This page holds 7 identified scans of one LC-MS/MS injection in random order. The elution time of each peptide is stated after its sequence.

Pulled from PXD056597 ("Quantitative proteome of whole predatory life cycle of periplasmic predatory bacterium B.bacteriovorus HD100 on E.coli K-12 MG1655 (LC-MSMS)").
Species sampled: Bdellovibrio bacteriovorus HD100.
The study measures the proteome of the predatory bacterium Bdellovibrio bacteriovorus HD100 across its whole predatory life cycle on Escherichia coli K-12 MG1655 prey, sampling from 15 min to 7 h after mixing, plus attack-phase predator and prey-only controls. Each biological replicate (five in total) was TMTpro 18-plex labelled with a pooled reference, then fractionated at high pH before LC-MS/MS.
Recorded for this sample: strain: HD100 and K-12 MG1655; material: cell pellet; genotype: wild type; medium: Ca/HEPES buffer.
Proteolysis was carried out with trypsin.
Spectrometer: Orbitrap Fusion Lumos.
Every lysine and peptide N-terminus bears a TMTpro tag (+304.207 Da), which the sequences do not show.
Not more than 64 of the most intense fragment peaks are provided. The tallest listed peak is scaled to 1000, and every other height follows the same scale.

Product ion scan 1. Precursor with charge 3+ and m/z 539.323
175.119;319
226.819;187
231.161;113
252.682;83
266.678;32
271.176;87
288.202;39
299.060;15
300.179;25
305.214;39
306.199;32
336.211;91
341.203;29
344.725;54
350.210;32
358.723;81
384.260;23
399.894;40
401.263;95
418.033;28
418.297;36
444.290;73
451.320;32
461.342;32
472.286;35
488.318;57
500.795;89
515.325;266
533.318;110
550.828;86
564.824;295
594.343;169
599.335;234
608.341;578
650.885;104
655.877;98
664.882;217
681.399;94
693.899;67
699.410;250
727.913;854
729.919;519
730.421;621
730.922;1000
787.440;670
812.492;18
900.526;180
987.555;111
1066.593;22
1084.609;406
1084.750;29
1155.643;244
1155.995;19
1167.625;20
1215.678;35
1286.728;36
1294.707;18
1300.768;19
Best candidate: RAPSIGGGQSLIR (0.99)
Marked peaks: [(175.119, "y1"), (231.161, "b1 2+"), (266.678, "b2 2+"), (271.176, "y2-NH3"), (288.202, "y2"), (300.179, "y5-NH3 2+"), (305.214, "intact tag"), (306.199, "b3-H2O 2+"), (350.210, "b4-NH3 2+"), (358.723, "b4 2+"), (384.260, "y3-NH3"), (472.286, "b7 2+"), (488.318, "y4"), (500.795, "b8 2+"), (515.325, "b2-NH3"), (533.318, "prec-H2O 3+"), (564.824, "b9 2+"), (599.335, "b10-H2O 2+"), (608.341, "b10 2+"), (655.877, "b11-H2O 2+"), (664.882, "b11 2+"), (699.410, "b4-NH3"), (730.421, "y7"), (787.440, "y8"), (812.492, "b5-NH3"), (900.526, "y9"), (987.555, "y10"), (1066.593, "y11-H2O"), (1084.609, "y11"), (1155.643, "y12"), (1215.678, "b10")]
Recorded at 50.6 min

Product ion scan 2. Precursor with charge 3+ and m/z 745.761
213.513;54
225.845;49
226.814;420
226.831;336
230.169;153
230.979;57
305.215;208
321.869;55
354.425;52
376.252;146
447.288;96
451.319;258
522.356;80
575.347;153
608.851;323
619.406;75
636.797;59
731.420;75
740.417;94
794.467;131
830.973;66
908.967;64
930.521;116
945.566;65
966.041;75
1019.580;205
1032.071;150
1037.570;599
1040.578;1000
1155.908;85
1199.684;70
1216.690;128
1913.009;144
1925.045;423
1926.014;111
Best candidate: AAQSGLLRDPQNASAK (0.99)
Marked peaks: [(305.215, "intact tag"), (376.252, "b1"), (447.288, "b2"), (451.319, "y1"), (522.356, "y2"), (575.347, "b3"), (608.851, "b9 2+"), (794.467, "y5"), (830.973, "y13 2+"), (930.521, "y15 2+"), (945.566, "b7"), (1019.580, "y7"), (1216.690, "b9")]
Recorded at 49.6 min

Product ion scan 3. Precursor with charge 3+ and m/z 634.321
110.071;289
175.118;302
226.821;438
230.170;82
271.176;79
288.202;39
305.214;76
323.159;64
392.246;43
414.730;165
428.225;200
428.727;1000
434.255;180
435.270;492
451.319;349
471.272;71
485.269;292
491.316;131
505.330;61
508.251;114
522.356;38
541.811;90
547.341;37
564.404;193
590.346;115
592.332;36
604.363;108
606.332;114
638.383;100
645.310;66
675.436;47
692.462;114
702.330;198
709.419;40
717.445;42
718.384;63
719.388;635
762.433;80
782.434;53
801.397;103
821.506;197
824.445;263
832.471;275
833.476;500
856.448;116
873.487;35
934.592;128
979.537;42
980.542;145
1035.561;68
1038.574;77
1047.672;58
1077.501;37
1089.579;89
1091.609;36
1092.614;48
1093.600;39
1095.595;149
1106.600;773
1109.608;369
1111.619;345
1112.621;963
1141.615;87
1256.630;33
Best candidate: SVFADFEVGHAFDR (0.99)
Marked peaks: [(110.071, "immonium H"), (175.118, "y1"), (305.214, "intact tag"), (323.159, "y5 2+"), (392.246, "b1"), (491.316, "b2"), (508.251, "y4"), (638.383, "b3"), (645.310, "y5"), (702.330, "y6"), (709.419, "b4"), (801.397, "y7"), (824.445, "b5"), (1077.501, "y9")]
Likely co-fragmented peptide: EGVEHLLEQIK/3 at m/z 635.04, with y1 451.319, y2 564.404, b3 590.346, y3 692.462, b4 719.388, y4 821.506, b5 856.448, y5 934.592, y6 1047.672
Recorded at 80.5 min

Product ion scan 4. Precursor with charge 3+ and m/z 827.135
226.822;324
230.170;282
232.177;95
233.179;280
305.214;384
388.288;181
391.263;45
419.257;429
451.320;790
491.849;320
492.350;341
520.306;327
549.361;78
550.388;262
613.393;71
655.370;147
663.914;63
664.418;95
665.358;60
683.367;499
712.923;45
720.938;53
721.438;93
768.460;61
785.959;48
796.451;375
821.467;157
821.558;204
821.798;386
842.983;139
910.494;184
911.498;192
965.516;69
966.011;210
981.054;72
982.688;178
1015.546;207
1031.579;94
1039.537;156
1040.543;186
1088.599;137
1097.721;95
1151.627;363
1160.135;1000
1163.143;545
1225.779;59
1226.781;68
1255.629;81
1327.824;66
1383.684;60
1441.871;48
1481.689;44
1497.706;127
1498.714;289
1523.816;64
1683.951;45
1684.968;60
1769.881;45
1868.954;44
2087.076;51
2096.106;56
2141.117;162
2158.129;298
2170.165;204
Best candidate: NTYLNENTQDKVK (0.99)
Marked peaks: [(305.214, "intact tag"), (391.263, "a1"), (419.257, "b1"), (451.320, "y1"), (491.849, "y3 2+"), (492.350, "y3 2+ isotope"), (520.306, "b2"), (549.361, "y4 2+"), (550.388, "y2"), (613.393, "y5 2+"), (655.370, "a3"), (663.914, "y6 2+"), (664.418, "y6 2+ isotope"), (665.358, "b3-H2O"), (683.367, "b3"), (720.938, "y7 2+"), (768.460, "a4"), (796.451, "b4"), (821.467, "prec-NH3 3+"), (821.798, "prec-NH3 3+ isotope"), (910.494, "b5"), (911.498, "b5 isotope"), (965.516, "b11 2+"), (982.688, "y3"), (1039.537, "b6"), (1040.543, "b6 isotope"), (1097.721, "y4"), (1225.779, "y5"), (1226.781, "y5 isotope"), (1497.706, "b10"), (1683.951, "y9"), (1684.968, "y9 isotope")]
Recorded at 52.3 min

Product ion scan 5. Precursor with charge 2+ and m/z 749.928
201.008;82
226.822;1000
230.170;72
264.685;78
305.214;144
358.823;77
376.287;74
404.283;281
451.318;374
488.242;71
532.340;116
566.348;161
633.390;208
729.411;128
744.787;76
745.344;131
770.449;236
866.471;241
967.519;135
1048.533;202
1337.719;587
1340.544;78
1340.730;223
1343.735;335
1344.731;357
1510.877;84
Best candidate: VQTHYDK (0.99)
Marked peaks: [(305.214, "intact tag"), (376.287, "a1"), (404.283, "b1"), (451.318, "y1"), (532.340, "b2"), (566.348, "y2"), (633.390, "b3"), (729.411, "y3"), (770.449, "b4"), (866.471, "y4"), (967.519, "y5"), (1048.533, "b6")]
Recorded at 39.3 min

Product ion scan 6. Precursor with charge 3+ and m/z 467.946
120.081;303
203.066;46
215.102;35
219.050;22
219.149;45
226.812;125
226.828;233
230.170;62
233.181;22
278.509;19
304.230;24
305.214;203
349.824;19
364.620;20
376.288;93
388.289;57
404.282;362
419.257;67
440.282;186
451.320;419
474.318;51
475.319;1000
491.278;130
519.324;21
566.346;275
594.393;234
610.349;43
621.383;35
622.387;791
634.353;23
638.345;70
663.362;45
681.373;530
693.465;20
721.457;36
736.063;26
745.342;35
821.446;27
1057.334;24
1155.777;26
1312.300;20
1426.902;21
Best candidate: VAFVDDK (0.99)
Marked peaks: [(120.081, "immonium F"), (215.102, "internal-VD"), (305.214, "intact tag"), (376.288, "a1"), (404.282, "b1"), (451.320, "y1"), (475.319, "b2"), (566.346, "y2"), (594.393, "a3"), (622.387, "b3"), (663.362, "y3-H2O"), (681.373, "y3"), (693.465, "a4"), (721.457, "b4")]
Recorded at 63.6 min

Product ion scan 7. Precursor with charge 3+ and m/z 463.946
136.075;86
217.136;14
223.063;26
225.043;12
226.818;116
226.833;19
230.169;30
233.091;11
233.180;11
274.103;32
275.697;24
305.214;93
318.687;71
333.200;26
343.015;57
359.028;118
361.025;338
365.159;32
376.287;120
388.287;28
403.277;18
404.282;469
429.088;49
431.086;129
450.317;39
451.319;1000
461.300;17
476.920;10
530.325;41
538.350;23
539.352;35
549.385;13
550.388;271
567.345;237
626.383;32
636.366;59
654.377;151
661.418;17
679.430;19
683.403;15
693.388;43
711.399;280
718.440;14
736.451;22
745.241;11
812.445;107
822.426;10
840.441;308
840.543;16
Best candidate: VYSGEVK (0.99)
Marked peaks: [(136.075, "immonium Y"), (274.103, "internal-SGE"), (275.697, "y2 2+"), (305.214, "intact tag"), (376.287, "a1"), (404.282, "b1"), (451.319, "y1"), (539.352, "a2"), (550.388, "y2"), (567.345, "b2"), (626.383, "a3"), (636.366, "b3-H2O"), (654.377, "b3"), (661.418, "y3-H2O"), (679.430, "y3"), (683.403, "a4"), (693.388, "b4-H2O"), (711.399, "b4"), (718.440, "y4-H2O"), (736.451, "y4"), (812.445, "a5"), (822.426, "b5-H2O"), (840.441, "b5")]
Recorded at 50.7 min